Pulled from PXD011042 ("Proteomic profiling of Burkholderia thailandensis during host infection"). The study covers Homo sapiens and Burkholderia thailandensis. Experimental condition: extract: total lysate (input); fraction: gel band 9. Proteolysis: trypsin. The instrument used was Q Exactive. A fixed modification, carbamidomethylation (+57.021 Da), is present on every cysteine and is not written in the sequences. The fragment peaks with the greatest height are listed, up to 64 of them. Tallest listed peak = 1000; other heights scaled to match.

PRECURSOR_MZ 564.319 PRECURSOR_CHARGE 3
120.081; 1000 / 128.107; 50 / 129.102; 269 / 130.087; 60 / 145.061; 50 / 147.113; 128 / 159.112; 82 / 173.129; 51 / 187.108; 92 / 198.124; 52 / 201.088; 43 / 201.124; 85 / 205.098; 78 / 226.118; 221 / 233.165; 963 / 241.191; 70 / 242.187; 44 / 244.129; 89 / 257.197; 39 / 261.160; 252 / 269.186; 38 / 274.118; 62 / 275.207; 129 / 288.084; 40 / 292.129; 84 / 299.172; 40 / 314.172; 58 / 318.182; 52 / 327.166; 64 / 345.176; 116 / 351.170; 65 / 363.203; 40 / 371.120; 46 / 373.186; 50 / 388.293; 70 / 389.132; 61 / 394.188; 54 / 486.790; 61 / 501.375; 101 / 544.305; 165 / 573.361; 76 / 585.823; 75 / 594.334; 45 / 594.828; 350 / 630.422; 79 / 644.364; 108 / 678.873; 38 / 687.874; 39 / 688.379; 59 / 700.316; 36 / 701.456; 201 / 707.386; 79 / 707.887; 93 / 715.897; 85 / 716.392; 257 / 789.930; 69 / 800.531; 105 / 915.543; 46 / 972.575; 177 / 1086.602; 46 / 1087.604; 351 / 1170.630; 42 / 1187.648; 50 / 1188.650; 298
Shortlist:
1) LFGSVTNGDVAELLKK (prob. 0.99)
Explained intensity: 69%
Bond coverage: 13 of 15
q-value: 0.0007
From protein: Large ribosomal subunit protein bL9 (rplI, Q2SWJ6)
Protein positions: 89-104
Organism: Burkholderia thailandensis
Peak identities:
120.081; 1000 [F immonium] / 128.107; 50 [n/a] / 129.102; 269 [y1-H2O] / 130.087; 60 [y1-NH3] / 145.061; 50 [internal GS] / 147.113; 128 [y1] / 159.112; 82 [internal SV-CO] / 173.129; 51 [internal VT-CO] / 187.108; 92 [internal SV] / 198.124; 52 [n/a] / 201.088; 43 [internal AE] / 201.124; 85 [internal VT] / 205.098; 78 [internal FG] / 226.118; 221 [internal GSV-H2O] / 233.165; 963 [a2] / 241.191; 70 [n/a] / 242.187; 44 [internal LK] / 244.129; 89 [internal GSV] / 257.197; 39 [y2-H2O] / 261.160; 252 [b2] / 269.186; 38 [n/a] / 274.118; 62 [internal FGS-H2O] / 275.207; 129 [y2] / 288.084; 40 [n/a] / 292.129; 84 [internal FGS] / 299.172; 40 [n/a] / 314.172; 58 [internal AEL] / 318.182; 52 [b3] / 327.166; 64 [n/a] / 345.176; 116 [internal GSVT] / 351.170; 65 [n/a] / 363.203; 40 [n/a] / 371.120; 46 [n/a] / 373.186; 50 [n/a] / 388.293; 70 [y3] / 389.132; 61 [n/a] / 394.188; 54 [n/a] / 486.790; 61 [y9++] / 501.375; 101 [y4] / 544.305; 165 [n/a] / 573.361; 76 [n/a] / 585.823; 75 [y11-NH3++] / 594.334; 45 [y11++] / 594.828; 350 [n/a] / 630.422; 79 [y5] / 644.364; 108 [n/a] / 678.873; 38 [y13-NH3++] / 687.874; 39 [n/a] / 688.379; 59 [n/a] / 700.316; 36 [n/a] / 701.456; 201 [y6] / 707.386; 79 [y14-NH3++] / 707.887; 93 [y14-NH3++ isotope] / 715.897; 85 [y14++] / 716.392; 257 [n/a] / 789.930; 69 [n/a] / 800.531; 105 [y7] / 915.543; 46 [y8] / 972.575; 177 [y9] / 1086.602; 46 [y10] / 1087.604; 351 [n/a] / 1170.630; 42 [y11-NH3] / 1187.648; 50 [y11] / 1188.650; 298 [n/a]